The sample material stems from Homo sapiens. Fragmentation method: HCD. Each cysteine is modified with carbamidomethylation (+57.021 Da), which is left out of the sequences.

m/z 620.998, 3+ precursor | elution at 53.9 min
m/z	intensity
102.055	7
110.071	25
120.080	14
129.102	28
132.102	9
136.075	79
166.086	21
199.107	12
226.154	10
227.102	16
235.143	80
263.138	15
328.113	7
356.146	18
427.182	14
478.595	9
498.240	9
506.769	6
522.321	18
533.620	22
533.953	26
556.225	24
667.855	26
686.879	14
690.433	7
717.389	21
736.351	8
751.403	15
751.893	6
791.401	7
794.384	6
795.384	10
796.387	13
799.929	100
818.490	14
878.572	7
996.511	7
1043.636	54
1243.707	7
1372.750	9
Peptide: VYPEEAEPKQGRIVVF
Estimated confidence: 0.99
Chemical formula: C86H133N21O25 | Calculated monoisotopic mass: 1859.9781 Da | Share of listed intensity explained: 74% | Cleavages seen: 8 of 15 | Source protein: DNA damage-binding protein 1 (DDB1, Q16531) | Residues: 836-851 | Protein's organism: Homo sapiens | Order taken from the database: V1-Y2, A6-E7, P8-K9, G11-V15
Fragment annotation: immonium E at 102.055 | immonium F at 120.080 | immonium Y at 136.075 | y1 at 166.086 | PE-CO internal at 199.107 | PK internal at 226.154 | PE internal at 227.102 | a2 at 235.143 | b2 at 263.138 | PEE internal at 356.146 | PEEA internal at 427.182 | y9²⁺ at 522.321 | y14³⁺ at 533.620 | y14³⁺ M+1 at 533.953 | PEEAE internal at 556.225 | y12²⁺ at 686.879 | y6 at 690.433 | y13²⁺ at 751.403 | y14²⁺ at 799.929 | y7 at 818.490 | y9 at 1043.636 | y11 at 1243.707 | y12 at 1372.750